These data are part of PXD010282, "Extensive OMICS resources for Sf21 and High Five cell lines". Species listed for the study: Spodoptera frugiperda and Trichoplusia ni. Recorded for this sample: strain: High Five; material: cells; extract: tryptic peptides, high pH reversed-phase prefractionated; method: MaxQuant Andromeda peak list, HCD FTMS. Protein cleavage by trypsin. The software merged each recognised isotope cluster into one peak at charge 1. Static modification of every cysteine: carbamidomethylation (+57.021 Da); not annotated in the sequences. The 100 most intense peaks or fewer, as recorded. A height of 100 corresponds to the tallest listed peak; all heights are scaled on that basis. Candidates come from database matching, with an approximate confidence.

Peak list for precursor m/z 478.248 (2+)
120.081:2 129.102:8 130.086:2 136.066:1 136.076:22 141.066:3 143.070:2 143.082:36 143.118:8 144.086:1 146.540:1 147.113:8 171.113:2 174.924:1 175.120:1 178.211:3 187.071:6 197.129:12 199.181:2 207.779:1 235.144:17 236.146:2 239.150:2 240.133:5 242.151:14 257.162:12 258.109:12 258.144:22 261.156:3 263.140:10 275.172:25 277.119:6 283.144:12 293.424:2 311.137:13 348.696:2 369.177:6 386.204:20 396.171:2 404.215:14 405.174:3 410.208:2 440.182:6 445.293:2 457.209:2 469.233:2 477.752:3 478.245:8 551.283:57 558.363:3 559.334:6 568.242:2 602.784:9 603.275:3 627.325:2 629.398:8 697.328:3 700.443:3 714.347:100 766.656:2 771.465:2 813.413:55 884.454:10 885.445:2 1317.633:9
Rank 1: AAVYFEQK
Certainty: 99%
Also possible: none
Modifications: none
Molecular formula: C45H66N10O13
Share of listed intensity explained: 81%
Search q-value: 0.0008
Precursor neutral mass: 954.481 Da
Peaks accounted for:
y(5)	714.347
y(4)	551.283
y(6)	813.413
b(2)	143.082
y(2)	275.172
immonium Y	136.076
y(2)-NH3	258.144
y(3)-H2O	386.204
int. VY-CO	235.144
b(3)	242.151
y(3)	404.215
int. YF	311.137
int. YF-CO	283.144
int. EQ	258.109
y(2)-H2O	257.162
y(7)	884.454
int. VY	263.140
int. AV-CO	143.118
precursor²⁺	478.245
y(1)	147.113
y(1)-H2O	129.102
int. FE	277.119
int. YFE	440.182
int. FEQ	405.174
immonium F	120.081
int. AV	171.113
int. YFEQ	568.242
y(1)-NH3	130.086
int. VYF	410.208
int. VY-CO isotope	236.146
b(2) isotope	144.086